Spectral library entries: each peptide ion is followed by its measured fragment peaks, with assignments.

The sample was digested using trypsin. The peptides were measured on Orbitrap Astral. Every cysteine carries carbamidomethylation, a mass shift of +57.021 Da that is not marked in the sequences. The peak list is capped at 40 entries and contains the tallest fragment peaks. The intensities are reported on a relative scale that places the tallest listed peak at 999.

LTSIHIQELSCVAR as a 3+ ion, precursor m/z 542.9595
	110.071	385 (imm(H))
	120.081	201
	129.102	197
	131.118	264
	142.122	183
	175.119	209 (y1)
	187.144	364 (a2)
	215.138	208 (b2)
	242.149	442
	244.165	724
	299.171	367
	302.098	174
	478.271	384
	524.128	256
	524.315	172
	572.350	252
	584.318	208
	592.287	390 (y5)
	606.810	478 (y10++)
	675.380	636
	685.434	253
	706.868	407 (y12++)
	757.391	385 (y13++)
	788.465	193
	834.413	247 (y7)
	845.487	999
	1075.552	270 (y9)
Assignment confidence: confident, 99%

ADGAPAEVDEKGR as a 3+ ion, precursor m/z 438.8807
	141.066	212
	141.102	149 (int AP-CO)
	159.076	189 (a2)
	169.097	199 (int AP)
	173.055	72 (int DG)
	175.119	100 (y1)
	183.112	67
	187.071	207 (b2)
	198.087	80
	201.123	95
	210.025	139
	212.021	114
	223.107	85
	236.137	57 (y4-H2O++)
	244.092	327 (b3)
	269.124	270
	287.134	66 (a4)
	298.139	195 (int PAE)
	315.130	58 (b4)
	315.157	50
	317.513	144
	334.172	50
	382.729	63
	404.233	53
	407.706	56 (y7-H2O++)
	416.710	106 (y7++)
	452.229	113 (y8++)
	489.277	126 (y4)
	491.749	56 (y9-H2O++)
	500.756	999 (y9++)
	518.256	59
	564.783	59 (y11++)
	565.286	85
	604.304	198 (y5)
	630.291	51
	647.318	104
	703.372	216 (y6)
	705.352	80
	832.415	229 (y7)
	903.450	189 (y8)
Assignment confidence: confident, 99%